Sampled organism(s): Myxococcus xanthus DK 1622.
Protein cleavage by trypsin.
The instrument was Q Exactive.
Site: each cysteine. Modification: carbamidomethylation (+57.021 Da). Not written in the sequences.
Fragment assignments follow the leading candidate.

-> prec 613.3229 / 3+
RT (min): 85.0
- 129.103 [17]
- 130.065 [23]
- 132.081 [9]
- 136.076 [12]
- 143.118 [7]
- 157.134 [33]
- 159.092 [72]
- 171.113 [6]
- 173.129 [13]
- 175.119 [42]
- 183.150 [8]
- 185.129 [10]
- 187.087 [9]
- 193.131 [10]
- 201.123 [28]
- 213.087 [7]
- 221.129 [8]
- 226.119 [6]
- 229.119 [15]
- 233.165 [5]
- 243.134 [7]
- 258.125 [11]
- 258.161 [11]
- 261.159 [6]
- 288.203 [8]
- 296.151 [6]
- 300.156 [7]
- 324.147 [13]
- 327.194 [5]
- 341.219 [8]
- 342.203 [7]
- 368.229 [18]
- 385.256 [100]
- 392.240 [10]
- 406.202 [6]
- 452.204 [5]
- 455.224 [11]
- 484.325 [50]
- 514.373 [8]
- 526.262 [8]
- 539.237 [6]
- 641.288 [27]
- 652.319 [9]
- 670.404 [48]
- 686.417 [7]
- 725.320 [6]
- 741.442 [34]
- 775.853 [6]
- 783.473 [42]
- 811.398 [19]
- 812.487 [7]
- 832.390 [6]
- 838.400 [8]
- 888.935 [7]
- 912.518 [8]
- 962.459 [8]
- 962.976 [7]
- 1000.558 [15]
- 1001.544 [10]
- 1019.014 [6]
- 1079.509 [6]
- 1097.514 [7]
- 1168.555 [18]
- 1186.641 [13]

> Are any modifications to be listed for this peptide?
No reportable modification.

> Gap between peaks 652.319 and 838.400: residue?
A residue mass of 186.079, that of tryptophan (W), matches the observed gap of 186.081.

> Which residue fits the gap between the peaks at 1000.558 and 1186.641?
The observed gap, 186.083, agrees with the residue mass of tryptophan (W), 186.079.

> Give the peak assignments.
y1 175.12 | y2 288.20 | y3 385.26 | y3^2+ 193.13 | y4 484.33 | y5 670.40 | y6 741.44 | y9 1000.56 | y10 1186.64 | b2 201.12 | b5 652.32 | b6 838.40 | b9 1097.51 | b10 1168.56 | y3-17 368.23 | y5-17^2+ 327.19 | b9-18 1079.51 | a2 173.13 | AW internal 258.13 | WH-28 internal 296.15 | WH internal 324.15 | QWH internal 452.20 | SQWH internal 539.24 | imm(W) 159.09

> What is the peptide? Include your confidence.
LSQWHWSTAAWVPLR (0.99)